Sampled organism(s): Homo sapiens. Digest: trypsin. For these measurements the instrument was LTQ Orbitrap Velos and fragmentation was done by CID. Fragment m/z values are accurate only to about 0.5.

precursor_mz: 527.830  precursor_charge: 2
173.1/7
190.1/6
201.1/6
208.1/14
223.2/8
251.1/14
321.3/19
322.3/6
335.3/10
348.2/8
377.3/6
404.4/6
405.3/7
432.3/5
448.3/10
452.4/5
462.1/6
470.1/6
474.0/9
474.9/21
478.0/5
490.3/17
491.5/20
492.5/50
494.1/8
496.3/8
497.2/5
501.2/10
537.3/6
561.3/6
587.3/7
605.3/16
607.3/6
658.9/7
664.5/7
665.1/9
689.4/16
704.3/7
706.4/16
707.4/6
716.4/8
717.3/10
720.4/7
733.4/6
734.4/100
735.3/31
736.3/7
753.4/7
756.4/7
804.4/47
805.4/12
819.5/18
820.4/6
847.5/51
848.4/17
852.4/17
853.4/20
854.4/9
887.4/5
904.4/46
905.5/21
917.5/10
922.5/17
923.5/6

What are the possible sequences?
R[Label:13C(6)]EILSELGK[Label:2H(4)] 0.99

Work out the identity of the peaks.
y2 +GK[Label:2H(4)] 208.1, y3 +L 321.3, y5 +SE 537.3, b3 +R[Label:13C(6)]EI 405.3, b5 +LS 605.3, b6 +E 734.4, b7 +L 847.5, b8 +G 904.4, y2-H2O 190.1, y4-H2O 432.3, b5-H2O 587.3, b6-H2O 716.4, b6-NH3 717.3, b8-NH3 887.4, a3 377.3, a4 490.3, a6 706.4, a7 819.5, b6 isotope 735.3, b7 isotope 848.4, b8 isotope 905.5